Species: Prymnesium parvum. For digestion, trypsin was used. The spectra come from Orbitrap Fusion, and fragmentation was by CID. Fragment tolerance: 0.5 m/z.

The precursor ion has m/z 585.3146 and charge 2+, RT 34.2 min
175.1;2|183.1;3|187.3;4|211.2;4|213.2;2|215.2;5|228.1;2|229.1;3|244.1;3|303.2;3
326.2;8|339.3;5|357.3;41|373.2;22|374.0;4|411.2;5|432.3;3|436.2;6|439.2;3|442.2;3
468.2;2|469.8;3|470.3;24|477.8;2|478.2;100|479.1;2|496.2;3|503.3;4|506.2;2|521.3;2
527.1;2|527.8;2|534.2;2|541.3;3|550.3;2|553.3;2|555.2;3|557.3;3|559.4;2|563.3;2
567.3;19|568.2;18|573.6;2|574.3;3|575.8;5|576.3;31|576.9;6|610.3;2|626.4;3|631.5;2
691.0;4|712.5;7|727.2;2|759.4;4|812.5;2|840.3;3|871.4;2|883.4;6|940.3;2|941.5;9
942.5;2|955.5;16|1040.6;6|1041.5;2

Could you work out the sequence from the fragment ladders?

The neutral mass of the precursor (m/z 585.3146, 2+) is 1168.615 Da.

y series, C-terminal end first, starting from the mass of water plus a proton (19.018):
y1 175.1: +156.1 = R
y2 303.2: +128.1 = K/Q
y3 432.3: +129.1 = E
y4 503.3: +71.0 = A
y5 631.5: +128.2 = K/Q
y6 759.4: +127.9 = K/Q
y8 955.5: +196.1 = a gap consistent with P + V
MH+ minus the last y ion: 214.1 = a gap consistent with D + V, or L/I + T

With a proton (1.007) as the starting point, the b ladder from the N-terminus reads:
b2 215.2: +214.2 = a gap consistent with D + V, or L/I + T
b4 411.2: +196.0 = a gap consistent with P + V

Result: <gap 214.2><gap 196.0>(K/Q)(K/Q)AE(K/Q)R, incomplete where a mass is shown.

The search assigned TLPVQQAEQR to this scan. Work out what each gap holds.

Gap 214.2 -> TL (214.132)
Gap 196.0 -> PV (196.121)
Total: 1168.620 Da calculated, 1168.615 Da from the precursor.

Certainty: secure, 99%
Assigned peaks:
y8++ 478.2
parent-H2O++ 576.3
y8 955.5
b4 411.2
b2 215.2
y6 759.4
y4 503.3
a2 187.3
y2 303.2
y3 432.3
y5 631.5
b5-H2O 521.3
y1 175.1